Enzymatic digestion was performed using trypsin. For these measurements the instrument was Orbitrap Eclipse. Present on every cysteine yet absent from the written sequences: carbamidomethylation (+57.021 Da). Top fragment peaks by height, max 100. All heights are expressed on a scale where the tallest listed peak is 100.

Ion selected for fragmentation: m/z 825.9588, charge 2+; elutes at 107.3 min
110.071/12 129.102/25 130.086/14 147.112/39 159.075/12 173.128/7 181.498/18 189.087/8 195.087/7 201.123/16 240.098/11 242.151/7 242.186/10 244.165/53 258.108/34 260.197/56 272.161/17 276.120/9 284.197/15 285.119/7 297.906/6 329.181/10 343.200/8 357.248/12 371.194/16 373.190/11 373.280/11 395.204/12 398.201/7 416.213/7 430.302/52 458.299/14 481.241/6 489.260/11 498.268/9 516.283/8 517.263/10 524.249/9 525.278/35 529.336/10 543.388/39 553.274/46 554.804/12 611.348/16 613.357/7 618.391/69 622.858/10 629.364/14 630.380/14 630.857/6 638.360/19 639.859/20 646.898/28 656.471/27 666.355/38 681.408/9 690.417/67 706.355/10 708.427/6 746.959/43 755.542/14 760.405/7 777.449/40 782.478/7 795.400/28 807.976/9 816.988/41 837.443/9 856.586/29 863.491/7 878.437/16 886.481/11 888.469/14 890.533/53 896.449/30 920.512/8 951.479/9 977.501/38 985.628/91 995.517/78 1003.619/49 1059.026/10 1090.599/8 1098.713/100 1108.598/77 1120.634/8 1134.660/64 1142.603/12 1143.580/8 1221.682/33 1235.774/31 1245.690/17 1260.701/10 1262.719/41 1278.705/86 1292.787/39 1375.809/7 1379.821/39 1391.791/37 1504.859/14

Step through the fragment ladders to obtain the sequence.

The precursor m/z of 825.9588 at charge 2+ translates to a neutral mass of 1649.903 Da.

Start at 19.018 (water plus a proton) and follow the y series from the C-terminus:
y1 147.112: +128.094 = K
y2 244.165: +97.053 = P
y3 357.248: +113.083 = L/I
y4 458.299: +101.051 = T
y5 529.336: +71.037 = A
y6 630.380: +101.044 = T
y7 777.449: +147.069 = F
y8 890.533: +113.084 = L/I
y9 1003.619: +113.086 = L/I
y10 1134.660: +131.041 = M
y11 1262.719: +128.059 = Q
y12 1375.809: +113.090 = L/I
Delta mass, final y ion to intact peptide (MH+): 275.10 = possibly M(+15.99) + Q (order not shown)

Reading the b ions from the N-terminus, with a proton (1.007) as the start:
b2 189.087: +188.080 = possibly G + M, or S + T (order not shown)
b3 276.120: +87.033 = S
b5 517.263: +241.143 = possibly L/I + Q (order not shown)

From these steps alone: <188.080>SLQMLLFTATLPK. L stands for leucine or isoleucine, which have the same mass.

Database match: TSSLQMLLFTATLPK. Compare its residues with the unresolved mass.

- TS: calculated 188.080, observed 188.080
The peptide's calculated mass is 1649.906 Da.

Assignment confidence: confident
Peak annotations: y1-H2O at 129.10; y1-NH3 at 130.09; y1 at 147.11; b2 at 189.09; y2 at 244.17; b3-H2O at 258.11; b3 at 276.12; int(SLQ) at 329.18; y3 at 357.25; b4-H2O at 371.19; int(LQM) at 373.19; int(SSLQ) at 416.21; y4 at 458.30; b5 at 517.26; y5 at 529.34; y6-NH3 at 613.36; y11-H2O 2+ at 622.86; y6 at 630.38; y7 at 777.45; y8 at 890.53; y9 at 1003.62; y10 at 1134.66; y11-NH3 at 1245.69; y11 at 1262.72; y12 at 1375.81